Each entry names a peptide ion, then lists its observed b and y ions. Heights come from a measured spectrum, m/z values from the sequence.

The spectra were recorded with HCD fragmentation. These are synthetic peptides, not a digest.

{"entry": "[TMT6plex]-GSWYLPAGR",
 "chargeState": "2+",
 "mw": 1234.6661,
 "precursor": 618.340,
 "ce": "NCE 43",
 "mz_array": [175.119, 232.140, 287.192, 303.178, 374.224, 400.230, 513.314, 560.303, 676.378, 723.366, 836.450, 862.457, 949.489, 1004.540],
 "intensity_array": [670, 120, 230, 60, 480, 700, 170, 980, 140, 1000, 300, 70, 60, 20],
 "ion": ["y1", "y2", "b1", "y3", "b2", "y4", "y5", "b3", "y6", "b4", "b5", "y7", "y8", "b7"]}

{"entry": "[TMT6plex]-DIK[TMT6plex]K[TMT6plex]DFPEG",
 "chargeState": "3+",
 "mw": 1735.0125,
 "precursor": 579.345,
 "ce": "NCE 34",
 "mz_array": [302.135, 345.197, 408.273, 449.203, 458.281, 639.877, 644.416, 696.419, 717.950],
 "intensity_array": [929, 786, 71, 429, 143, 429, 1000, 357, 143],
 "ion": ["y3", "b1", "b3(2+)", "y4", "b2", "y7(2+)", "b5(2+)", "y8(2+)", "b6(2+)"]}

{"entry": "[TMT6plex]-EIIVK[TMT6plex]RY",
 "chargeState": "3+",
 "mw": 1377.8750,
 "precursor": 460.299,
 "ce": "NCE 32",
 "mz_array": [182.081, 338.182, 359.213, 397.758, 472.297, 510.842, 521.357, 585.381, 684.449, 794.509, 907.593],
 "intensity_array": [110, 40, 410, 40, 1000, 530, 940, 820, 130, 40, 50],
 "ion": ["y1", "y2", "b1", "y4(2+)", "b2", "y6(2+)", "b5(2+)", "b3", "b4", "y4", "y5"]}

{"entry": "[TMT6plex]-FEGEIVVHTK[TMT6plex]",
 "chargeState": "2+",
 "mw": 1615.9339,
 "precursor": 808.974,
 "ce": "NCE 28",
 "mz_array": [376.276, 377.239, 477.323, 506.281, 563.303, 570.816, 614.382, 620.859, 621.340, 692.345, 713.451, 805.429, 812.519, 904.498, 925.603, 1003.566, 1054.646, 1111.667, 1140.625, 1240.710, 1241.673],
 "intensity_array": [420, 290, 950, 490, 80, 70, 1000, 50, 50, 530, 580, 580, 430, 790, 260, 750, 70, 290, 360, 220, 240],
 "ion": ["y1", "b1", "y2", "b2", "b3", "b8(2+)", "y3", "y9(2+)", "b9(2+)", "b4", "y4", "b5", "y5", "b6", "y6", "b7", "y7", "y8", "b8", "y9", "b9"]}

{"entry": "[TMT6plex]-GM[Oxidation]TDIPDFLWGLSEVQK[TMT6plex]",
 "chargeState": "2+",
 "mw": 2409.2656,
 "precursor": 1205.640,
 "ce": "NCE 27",
 "mz_array": [376.276, 504.334, 603.403, 650.302, 732.445, 763.386, 819.477, 932.561, 975.465, 989.583, 1122.534, 1175.662, 1235.618, 1288.746, 1421.697, 1435.815, 1647.894, 1760.978],
 "intensity_array": [267, 267, 200, 867, 67, 1000, 267, 67, 533, 333, 67, 267, 200, 67, 67, 267, 333, 133],
 "ion": ["y1", "y2", "y3", "b4", "y4", "b5", "y5", "y6", "b7", "y7", "b8", "y8", "b9", "y9", "b10", "y10", "y12", "y13"]}

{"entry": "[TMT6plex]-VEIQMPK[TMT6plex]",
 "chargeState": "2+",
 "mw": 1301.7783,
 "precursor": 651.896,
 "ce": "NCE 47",
 "mz_array": [329.239, 376.276, 458.281, 473.328, 571.365, 604.369, 699.424, 732.428, 830.464, 974.554],
 "intensity_array": [570, 300, 1000, 740, 260, 70, 280, 20, 30, 10],
 "ion": ["b1", "y1", "b2", "y2", "b3", "y3", "b4", "y4", "b5", "y6"]}

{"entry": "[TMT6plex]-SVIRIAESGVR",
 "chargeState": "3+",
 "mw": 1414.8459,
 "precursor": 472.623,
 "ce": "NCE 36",
 "mz_array": [175.119, 274.187, 317.202, 331.209, 343.232, 416.271, 418.241, 435.292, 499.813, 500.799, 529.355, 543.329, 547.283, 550.333, 571.840, 618.321, 621.374, 731.405, 1142.673],
 "intensity_array": [1000, 60, 90, 70, 310, 550, 420, 80, 240, 50, 310, 140, 290, 70, 860, 440, 380, 360, 50],
 "ion": ["y1", "y2", "b1", "y3", "b4(2+)", "b2", "y4", "b6(2+)", "b7(2+)", "y9(2+)", "b3", "b8(2+)", "y5", "y10(2+)", "b9(2+)", "y6", "b10(2+)", "y7", "b9"]}

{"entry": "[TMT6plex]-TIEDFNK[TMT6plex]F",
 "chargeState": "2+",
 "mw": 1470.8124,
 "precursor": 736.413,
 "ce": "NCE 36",
 "mz_array": [166.086, 331.218, 444.302, 523.344, 573.345, 637.387, 653.874, 688.371, 784.456, 835.440, 899.482, 949.483, 1028.525, 1141.609],
 "intensity_array": [30, 460, 240, 240, 280, 310, 150, 1000, 650, 250, 280, 270, 300, 290],
 "ion": ["y1", "b1", "b2", "y2", "b3", "y3", "b7(2+)", "b4", "y4", "b5", "y5", "b6", "y6", "y7"]}

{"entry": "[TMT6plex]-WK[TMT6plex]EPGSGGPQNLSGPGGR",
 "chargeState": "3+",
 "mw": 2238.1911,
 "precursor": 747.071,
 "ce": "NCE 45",
 "mz_array": [175.119, 232.140, 289.162, 386.215, 387.257, 416.250, 443.236, 451.779, 500.305, 528.816, 530.268, 572.332, 600.843, 629.353, 643.352, 677.880, 741.909, 757.395, 773.507, 798.930, 885.454, 902.550, 912.482, 982.506, 999.603, 1039.528, 1056.624, 1096.549, 1183.581, 1200.678, 1240.603, 1257.699, 1337.656, 1466.698],
 "intensity_array": [730, 140, 90, 490, 270, 710, 680, 670, 70, 220, 850, 220, 420, 1000, 400, 80, 230, 450, 250, 120, 140, 320, 30, 190, 40, 140, 30, 140, 80, 50, 120, 80, 600, 50],
 "ion": ["y1", "y2", "y3", "y4", "b2(2+)", "b1", "y5", "b3(2+)", "b4(2+)", "b5(2+)", "y6", "b6(2+)", "b7(2+)", "b8(2+)", "y7", "b9(2+)", "b10(2+)", "y8", "b2", "b11(2+)", "y9", "b3", "y17(2+)", "y10", "b4", "y11", "b5", "y12", "y13", "b7", "y14", "b8", "y15", "y16"]}

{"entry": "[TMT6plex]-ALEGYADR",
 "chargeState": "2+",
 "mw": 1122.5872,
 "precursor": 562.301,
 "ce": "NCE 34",
 "mz_array": [175.119, 290.146, 301.207, 361.183, 414.291, 524.246, 543.334, 581.268, 600.355, 710.310, 763.419, 823.394, 834.456, 949.483],
 "intensity_array": [1000, 30, 180, 20, 130, 10, 260, 280, 200, 70, 190, 110, 110, 410],
 "ion": ["y1", "y2", "b1", "y3", "b2", "y4", "b3", "y5", "b4", "y6", "b5", "y7", "b6", "b7"]}

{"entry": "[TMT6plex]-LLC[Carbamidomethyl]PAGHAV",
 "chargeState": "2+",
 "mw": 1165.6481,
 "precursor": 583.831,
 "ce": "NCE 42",
 "mz_array": [118.086, 189.123, 326.182, 343.254, 383.204, 456.338, 489.773, 551.294, 616.369, 713.422, 784.459, 841.480],
 "intensity_array": [20, 30, 130, 440, 30, 560, 50, 40, 1000, 50, 400, 740],
 "ion": ["y1", "y2", "y3", "b1", "y4", "b2", "b7(2+)", "y6", "b3", "b4", "b5", "b6"]}

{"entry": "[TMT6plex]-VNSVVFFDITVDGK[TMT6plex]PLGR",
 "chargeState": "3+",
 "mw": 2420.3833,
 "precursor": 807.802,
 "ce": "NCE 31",
 "mz_array": [428.782, 629.382, 642.896, 728.450, 856.557, 875.519, 990.564, 1137.614, 1565.841],
 "intensity_array": [1000, 111, 444, 222, 111, 111, 111, 333, 111],
 "ion": ["y6(2+)", "b4", "y10(2+)", "b5", "y6", "b6", "b14(2+)", "b8", "b12"]}